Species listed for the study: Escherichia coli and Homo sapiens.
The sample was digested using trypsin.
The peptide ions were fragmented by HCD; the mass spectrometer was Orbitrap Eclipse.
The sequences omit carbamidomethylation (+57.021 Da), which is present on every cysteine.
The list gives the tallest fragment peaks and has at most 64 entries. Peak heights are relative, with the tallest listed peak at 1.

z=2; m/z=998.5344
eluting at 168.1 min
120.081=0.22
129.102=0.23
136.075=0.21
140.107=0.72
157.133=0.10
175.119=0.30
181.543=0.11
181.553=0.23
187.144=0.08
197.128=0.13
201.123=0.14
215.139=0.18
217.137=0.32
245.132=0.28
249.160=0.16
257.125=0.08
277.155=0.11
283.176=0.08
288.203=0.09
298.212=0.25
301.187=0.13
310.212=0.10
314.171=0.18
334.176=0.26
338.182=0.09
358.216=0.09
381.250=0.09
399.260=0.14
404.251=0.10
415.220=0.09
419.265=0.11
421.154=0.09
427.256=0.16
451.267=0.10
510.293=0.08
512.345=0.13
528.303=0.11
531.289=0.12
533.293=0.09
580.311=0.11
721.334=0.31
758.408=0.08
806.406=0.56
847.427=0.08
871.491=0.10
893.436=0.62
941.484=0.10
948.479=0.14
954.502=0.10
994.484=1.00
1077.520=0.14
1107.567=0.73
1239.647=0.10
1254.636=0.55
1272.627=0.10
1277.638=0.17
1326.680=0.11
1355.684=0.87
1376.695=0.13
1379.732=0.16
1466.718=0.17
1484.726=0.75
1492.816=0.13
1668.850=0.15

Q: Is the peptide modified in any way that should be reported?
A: Yes, specifically propionylation on K4.

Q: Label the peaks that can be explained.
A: imm. F (120.081), imm. Y (136.075), y1 (175.119), a2 (187.144), b2-H2O (197.128), b2 (215.139), internal LY-CO (249.160), internal LY (277.155), internal LK[+56.0262] (298.212), b3-H2O (310.212), internal K[+56.0262]E (314.171), y2 (338.182), internal TLK[+56.0262]-H2O (381.250), internal TLK[+56.0262] (399.260), internal K[+56.0262]ET (415.220), internal LK[+56.0262]E (427.256), y3 (451.267), b4 (512.345), internal TLK[+56.0262]E (528.303), y4 (580.311), y6 (806.406), b7-H2O (871.491), y7 (893.436), y8 (994.484), y9 (1107.567), y10 (1254.636), y11 (1355.684), y12-H2O (1466.718), y12 (1484.726), y13 (1668.850)

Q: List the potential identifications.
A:
1) ITLK[+56.0262]ETFLTSPEELYR	0.90